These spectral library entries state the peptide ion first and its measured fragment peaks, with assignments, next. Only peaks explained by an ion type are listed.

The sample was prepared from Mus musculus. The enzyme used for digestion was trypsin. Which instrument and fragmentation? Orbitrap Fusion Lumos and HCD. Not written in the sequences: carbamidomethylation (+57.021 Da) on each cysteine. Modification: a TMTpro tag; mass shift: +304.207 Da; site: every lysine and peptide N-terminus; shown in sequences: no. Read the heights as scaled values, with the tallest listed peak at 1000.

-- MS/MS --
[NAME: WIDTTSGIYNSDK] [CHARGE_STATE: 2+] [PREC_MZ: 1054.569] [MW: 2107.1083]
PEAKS
305.215, int 573 intact tag
451.320, int 712 y1
463.299, int 421 a1
491.295, int 1000 b1
566.347, int 133 y2
576.384, int 144 a2
604.381, int 270 b2
653.380, int 247 y3
719.405, int 769 b3
767.425, int 269 y4
820.452, int 242 b4
921.506, int 130 b5
930.487, int 261 y5
1043.568, int 130 y6
1065.554, int 308 b7
1100.584, int 123 y7
1150.646, int 214 a8
1178.636, int 398 b8
1187.635, int 138 y8
1389.727, int 195 y10
Certainty: probable